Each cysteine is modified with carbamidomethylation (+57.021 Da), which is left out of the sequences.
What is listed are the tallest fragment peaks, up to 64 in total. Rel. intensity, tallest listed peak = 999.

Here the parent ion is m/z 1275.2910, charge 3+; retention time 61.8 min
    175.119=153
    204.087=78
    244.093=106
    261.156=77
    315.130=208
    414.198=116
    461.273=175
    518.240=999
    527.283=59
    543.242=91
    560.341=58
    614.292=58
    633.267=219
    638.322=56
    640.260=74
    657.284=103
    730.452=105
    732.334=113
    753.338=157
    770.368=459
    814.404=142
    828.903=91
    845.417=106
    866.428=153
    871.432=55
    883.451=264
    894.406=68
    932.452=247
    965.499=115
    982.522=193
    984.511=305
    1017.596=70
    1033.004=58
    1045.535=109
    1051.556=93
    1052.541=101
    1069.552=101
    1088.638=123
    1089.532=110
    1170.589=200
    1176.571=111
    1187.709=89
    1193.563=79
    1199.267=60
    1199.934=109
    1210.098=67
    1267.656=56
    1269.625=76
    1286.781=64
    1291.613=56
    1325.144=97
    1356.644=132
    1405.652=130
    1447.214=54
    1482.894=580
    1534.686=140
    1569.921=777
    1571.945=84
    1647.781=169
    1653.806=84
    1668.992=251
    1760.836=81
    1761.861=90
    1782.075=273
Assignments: 175.119 (y1), 244.093 (GEG internal), 518.240 (y4), 614.292 (b5), 633.267 (y5), 732.334 (y6), 814.404 (b7), 828.903 (b15++), 845.417 (y7), 871.432 (b8), 932.452 (y8), 984.511 (b9), 1045.535 (y9), 1170.589 (b10), 1176.571 (y10), 1210.098 (b21++), 1291.613 (y11), 1356.644 (b12), 1405.652 (y12), 1534.686 (y13), 1647.781 (y14), 1653.806 (b29++)
Plausible peptides:
  NDIRDTVGIWGEGKDMYLILENDMLSLVDPMDR	99%
Modifications: none
Theoretical neutral mass: 3822.8267 Da
Mass error: +6.4 ppm
Matched intensity: 38%
Bond coverage: 19 of 32
Organism: Homo sapiens
Order taken from the database: N1-D5, T6-V7, G11-E12, G13-D15, M16-I19, P30-D32

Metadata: Species of origin: Homo sapiens. Peptides were produced with trypsin as the protease. Fragmentation was carried out by HCD.